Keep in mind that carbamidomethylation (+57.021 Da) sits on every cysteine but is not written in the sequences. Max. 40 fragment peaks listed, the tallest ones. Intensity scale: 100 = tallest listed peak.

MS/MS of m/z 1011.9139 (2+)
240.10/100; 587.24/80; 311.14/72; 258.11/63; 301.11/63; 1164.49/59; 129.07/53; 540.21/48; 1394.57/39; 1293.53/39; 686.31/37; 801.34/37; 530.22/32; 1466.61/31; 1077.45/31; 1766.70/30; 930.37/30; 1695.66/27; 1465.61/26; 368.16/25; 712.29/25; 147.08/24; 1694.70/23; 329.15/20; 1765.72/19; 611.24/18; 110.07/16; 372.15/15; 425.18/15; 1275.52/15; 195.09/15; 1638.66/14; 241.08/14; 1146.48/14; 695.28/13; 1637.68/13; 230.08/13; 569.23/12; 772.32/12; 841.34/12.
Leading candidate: EQAGGDATESFEDVGHSTDA
P(correct): 0.99
Elemental formula: C81H119N23O38
Monoisotopic mass: 2021.8086 Da
Precursor error: +2.3 ppm
Share of listed intensity explained: 89%
Backbone bonds with an ion: 13 of 19
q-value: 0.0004
Protein: Cytochrome b5 (cyb5a, Q7T341)
Protein positions: 55-74
Organism: Danio rerio
Precursor neutral mass: 2021.813 Da
Stretches of unproven order: E1-Q2, G5-D6, H16-A20
Identified fragments:
240.10 b_2-H2O+
587.24 y_6+
311.14 b_3-H2O+
258.11 b_2+
301.11 internal-AGGD
1164.49 y_11+
129.07 internal-AG
540.21 b_6-H2O+
1394.57 y_13+
1293.53 y_12+
686.31 y_7+
801.34 y_8+
530.22 y_5+
1466.61 y_14+ isotope
1077.45 y_10+
930.37 y_9+
1465.61 y_14+
368.16 b_4-H2O+
712.29 b_8-H2O+
1694.70 y_17+
329.15 b_3+
1765.72 y_18+
611.24 b_7-H2O+
110.07 Imm-H
425.18 b_5-H2O+
1275.52 y_12-H2O+
195.09 internal-GH
241.08 b_2-NH3+
1146.48 y_11-H2O+
1637.68 y_16+
230.08 internal-GGD
569.23 y_6-H2O+
841.34 b_9-H2O+

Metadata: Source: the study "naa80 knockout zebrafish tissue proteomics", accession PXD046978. The origin of the sample is Danio rerio. The proteins were cleaved with trypsin. Which instrument and fragmentation? Orbitrap Exploris 480 and HCD.